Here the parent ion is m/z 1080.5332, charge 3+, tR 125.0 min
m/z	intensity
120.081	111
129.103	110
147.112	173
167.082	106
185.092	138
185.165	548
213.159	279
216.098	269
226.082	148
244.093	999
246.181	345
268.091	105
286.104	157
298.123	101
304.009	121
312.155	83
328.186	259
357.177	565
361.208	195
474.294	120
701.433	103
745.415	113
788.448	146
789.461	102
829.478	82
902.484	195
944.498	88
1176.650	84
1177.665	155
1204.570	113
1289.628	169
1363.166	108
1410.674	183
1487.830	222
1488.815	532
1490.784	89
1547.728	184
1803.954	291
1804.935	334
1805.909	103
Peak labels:
y1: 147.112
y2: 246.181
y3: 361.208
y4: 474.294
y7: 829.478
y8: 944.498
y12: 1410.674
y13: 1547.728
b2: 213.159
b3: 328.186
y1-18: 129.103
a2: 185.165
IEN internal: 357.177
imm. F: 120.081
Suggested sequence: VLDSTFGIENALMSTIHSYTN[Deamidated]DQNLLDVK
Estimated confidence: 0.85
Alternatives: something else 0.15
Modifications: deamidation on N21
Elemental formula: C141H223N35O50S
Theoretical neutral mass: 3238.5704 Da
Error: +2.3 ppm
Bond coverage: 10 of 28
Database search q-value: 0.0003

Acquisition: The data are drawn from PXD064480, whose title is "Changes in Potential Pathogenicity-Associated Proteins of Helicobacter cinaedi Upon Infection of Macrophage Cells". Species: Helicobacter cinaedi CCUG 18818 = ATCC BAA-847. The sample: strain: ATCC BAA-847. Digestion of the proteins employed trypsin. Recorded on Q Exactive HF.